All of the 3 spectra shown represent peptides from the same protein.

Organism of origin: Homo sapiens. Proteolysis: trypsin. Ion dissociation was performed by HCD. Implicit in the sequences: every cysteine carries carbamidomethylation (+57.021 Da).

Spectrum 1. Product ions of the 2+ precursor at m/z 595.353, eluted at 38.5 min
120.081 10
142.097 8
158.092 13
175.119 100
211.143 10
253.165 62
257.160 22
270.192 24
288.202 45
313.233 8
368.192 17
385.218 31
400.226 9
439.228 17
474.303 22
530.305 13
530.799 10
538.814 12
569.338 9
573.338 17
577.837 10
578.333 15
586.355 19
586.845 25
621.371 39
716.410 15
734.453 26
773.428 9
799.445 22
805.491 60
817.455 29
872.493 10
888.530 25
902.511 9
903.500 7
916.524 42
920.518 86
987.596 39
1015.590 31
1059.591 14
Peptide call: LRDALFTVVR (0.99)
Identified fragments:
| m/z | ion |
|---|---|
| 120.08 | imm. F |
| 158.09 | y1-NH3 |
| 175.12 | y1 |
| 253.17 | b2-NH3 |
| 257.16 | y2-NH3 |
| 270.19 | b2 |
| 368.19 | b3-NH3 |
| 385.22 | b3 |
| 400.23 | b7-H2O^2+ |
| 439.23 | b4-NH3 |
| 474.30 | y4 |
| 530.31 | y9-NH3^2+ |
| 538.81 | y9^2+ |
| 569.34 | b5 |
| 586.36 | prec-H2O^2+ |
| 586.85 | prec-NH3^2+ |
| 621.37 | y5 |
| 716.41 | b6 |
| 734.45 | y6 |
| 799.45 | b7-H2O |
| 805.49 | y7 |
| 817.46 | b7 |
| 888.53 | a8 |
| 902.51 | y8-H2O |
| 903.50 | y8-NH3 |
| 916.52 | b8 |
| 920.52 | y8 |
| 987.60 | a9 |
| 1015.59 | b9 |
| 1059.59 | y9-NH3 |

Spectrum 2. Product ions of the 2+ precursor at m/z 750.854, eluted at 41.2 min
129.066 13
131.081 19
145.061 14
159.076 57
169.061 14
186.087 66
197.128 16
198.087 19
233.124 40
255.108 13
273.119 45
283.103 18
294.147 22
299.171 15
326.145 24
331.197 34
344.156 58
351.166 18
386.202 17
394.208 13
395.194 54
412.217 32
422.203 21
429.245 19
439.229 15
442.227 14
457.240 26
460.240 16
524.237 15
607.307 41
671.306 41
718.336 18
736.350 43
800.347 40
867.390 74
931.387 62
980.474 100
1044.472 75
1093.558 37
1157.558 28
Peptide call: ASGQILMEFETM(ox)K (0.99)
Identified fragments:
| m/z | ion |
|---|---|
| 131.08 | a2 |
| 145.06 | int. SG |
| 159.08 | b2 |
| 186.09 | int. GQ |
| 198.09 | b3-H2O |
| 255.11 | int. SGQ-H2O |
| 273.12 | int. SGQ |
| 294.15 | y2 |
| 299.17 | int. GQI |
| 326.15 | b4-H2O |
| 331.20 | y3-CH4SO |
| 344.16 | b4 |
| 386.20 | int. SGQI |
| 395.19 | y3 |
| 429.25 | a5 |
| 439.23 | b5-H2O |
| 457.24 | b5 |
| 460.24 | y4-CH4SO |
| 524.24 | y4 |
| 607.31 | y5-CH4SO |
| 671.31 | y5 |
| 736.35 | y6-CH4SO |
| 800.35 | y6 |
| 867.39 | y7-CH4SO |
| 931.39 | y7 |
| 980.47 | y8-CH4SO |
| 1044.47 | y8 |
| 1093.56 | y9-CH4SO |
| 1157.56 | y9 |

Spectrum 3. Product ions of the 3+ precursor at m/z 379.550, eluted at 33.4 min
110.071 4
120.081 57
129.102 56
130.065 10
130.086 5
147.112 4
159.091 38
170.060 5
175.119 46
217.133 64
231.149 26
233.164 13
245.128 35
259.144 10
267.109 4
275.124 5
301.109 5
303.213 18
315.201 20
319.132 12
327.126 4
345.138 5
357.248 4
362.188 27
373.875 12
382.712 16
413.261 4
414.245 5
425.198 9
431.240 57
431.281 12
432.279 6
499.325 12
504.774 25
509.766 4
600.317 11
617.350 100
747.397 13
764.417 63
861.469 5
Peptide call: KFPFWQKR (0.99)
Identified fragments:
| m/z | ion |
|---|---|
| 120.08 | imm. F |
| 159.09 | imm. W |
| 175.12 | y1 |
| 217.13 | int. FP-CO |
| 245.13 | int. FP |
| 259.14 | b2-NH3 |
| 303.21 | y2 |
| 373.88 | prec-NH3^3+ |
| 382.71 | y5^2+ |
| 413.26 | y3-H2O |
| 414.25 | y3-NH3 |
| 431.24 | y6^2+ |
| 504.77 | y7^2+ |
| 600.32 | y4-NH3 |
| 617.35 | y4 |
| 747.40 | y5-NH3 |
| 764.42 | y5 |
| 861.47 | y6 |

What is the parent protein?
Protein FAM200C (FAM200C, Q8IZ13).

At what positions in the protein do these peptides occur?
LRDALFTVVR (287-296), KFPFWQKR (411-418), ASGQILMEFETMK (500-512).

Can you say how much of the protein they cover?
Together they cover 31 out of 594 residues (5%).